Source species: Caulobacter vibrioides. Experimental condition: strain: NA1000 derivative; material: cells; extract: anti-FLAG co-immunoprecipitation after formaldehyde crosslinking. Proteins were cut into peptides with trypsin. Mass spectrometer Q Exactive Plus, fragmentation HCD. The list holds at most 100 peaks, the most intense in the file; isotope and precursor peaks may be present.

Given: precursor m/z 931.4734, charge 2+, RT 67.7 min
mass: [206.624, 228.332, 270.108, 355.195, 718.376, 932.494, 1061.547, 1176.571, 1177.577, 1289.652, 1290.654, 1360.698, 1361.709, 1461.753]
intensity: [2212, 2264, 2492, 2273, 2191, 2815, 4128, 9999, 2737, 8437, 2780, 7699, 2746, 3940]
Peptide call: EASLTALDETLAEIETR
How sure: 0.90
Elemental formula: C78H132N20O32; Mass error: +0.3 ppm; Cleavages seen: 6 of 16; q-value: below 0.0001; Species: Caulobacter vibrioides; Neutral mass: 1860.932 Da; Residues the ladder does not order: E1-L4, E9-L11, A12-R17
Peak identities: [(270.11, "b3-H2O"), (718.38, "y6"), (1061.55, "y9"), (1176.57, "y10"), (1177.58, "y10 13C"), (1289.65, "y11"), (1290.65, "y11 13C"), (1360.70, "y12"), (1361.71, "y12 13C"), (1461.75, "y13")]